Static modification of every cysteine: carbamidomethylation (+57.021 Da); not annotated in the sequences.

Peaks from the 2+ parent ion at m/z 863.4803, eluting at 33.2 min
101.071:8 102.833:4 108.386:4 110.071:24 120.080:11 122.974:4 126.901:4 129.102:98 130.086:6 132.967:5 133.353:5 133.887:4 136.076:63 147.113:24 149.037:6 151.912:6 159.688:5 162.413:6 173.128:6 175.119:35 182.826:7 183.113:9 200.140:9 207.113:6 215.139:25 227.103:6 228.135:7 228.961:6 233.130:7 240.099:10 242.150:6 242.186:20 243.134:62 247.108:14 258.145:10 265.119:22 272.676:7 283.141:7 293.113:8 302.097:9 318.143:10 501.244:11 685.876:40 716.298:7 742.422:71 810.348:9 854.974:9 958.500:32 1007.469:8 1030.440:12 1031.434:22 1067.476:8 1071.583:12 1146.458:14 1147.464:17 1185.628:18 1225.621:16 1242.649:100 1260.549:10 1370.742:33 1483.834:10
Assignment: IEIKGNLTDKLYYR [near certain, 99%]
Calculated monoisotopic mass: 1724.9461 Da | Precursor mass error: -0.0 ppm | Bonds covered: 9 of 13 | Order taken from the database: I1-E2, T8-D9, K10-L11
Explained peaks: [(1242.649, "y10+"), (742.422, "y5+"), (136.076, "Y immonium"), (243.134, "b2+"), (685.876, "y11++"), (175.119, "y1+"), (1370.742, "y11+"), (958.500, "y7+"), (215.139, "a2+"), (242.186, "internal IK"), (1185.628, "y9+"), (1225.621, "y10-NH3+"), (1071.583, "y8+"), (501.244, "y3+"), (1483.834, "y12+"), (200.140, "internal NL-CO"), (854.974, "p-NH3++"), (228.135, "internal NL")]

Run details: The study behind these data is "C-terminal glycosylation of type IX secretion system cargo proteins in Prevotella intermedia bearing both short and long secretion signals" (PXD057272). Sample from Prevotella intermedia ATCC 25611 = DSM 20706. Cleaved with trypsin. The instrument used was Orbitrap Fusion Lumos.